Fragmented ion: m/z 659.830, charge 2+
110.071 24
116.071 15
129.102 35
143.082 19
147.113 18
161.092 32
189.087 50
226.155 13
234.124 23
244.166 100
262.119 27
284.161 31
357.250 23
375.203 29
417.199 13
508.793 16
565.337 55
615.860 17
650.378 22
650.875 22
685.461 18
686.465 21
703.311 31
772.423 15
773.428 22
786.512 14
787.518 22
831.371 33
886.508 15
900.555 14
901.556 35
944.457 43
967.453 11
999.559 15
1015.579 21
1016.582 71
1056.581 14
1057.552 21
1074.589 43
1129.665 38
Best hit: NFIIQGGNADNR
Conf.: strong
Theoretical neutral mass: 1317.6426 Da
Explained intensity: 17%
Bond coverage: 4 of 11
Organism: Cellulophaga lytica
Observed mass: 1317.645 Da
Fragment assignments: [(234.12, "a2"), (262.12, "b2"), (375.20, "b3"), (703.31, "y7"), (831.37, "y8"), (944.46, "y9")]
Looks chimeric with: STLDNTSLKLPK (2+), giving y1 147.11, b2 189.09, y2 244.17, y3 357.25, b4 417.20, y6 685.46, y7 786.51, y8 900.56, y9 1015.58

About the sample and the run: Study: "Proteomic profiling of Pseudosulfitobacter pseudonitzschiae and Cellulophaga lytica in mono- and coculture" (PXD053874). Species listed for the study: Cellulophaga lytica and Pseudosulfitobacter pseudonitzschiae. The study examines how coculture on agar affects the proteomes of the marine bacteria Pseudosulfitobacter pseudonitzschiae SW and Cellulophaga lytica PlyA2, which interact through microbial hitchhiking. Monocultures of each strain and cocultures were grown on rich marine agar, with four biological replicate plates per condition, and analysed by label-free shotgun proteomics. Cells harvested from RMAR agar plates, lysed in SDS/DTT buffer by sonication, digested using protein aggregation capture on microparticles; nano-LC (nLC1000) Orbitrap Exploris 480 data-dependent MS/MS, label-free quantification with MaxQuant. The sample: material: cells from agar colonies; medium: RMAR agar (1.2% agar). Digestion: trypsin. The mass spectrometer used was Orbitrap Exploris 480, with HCD as the fragmentation method.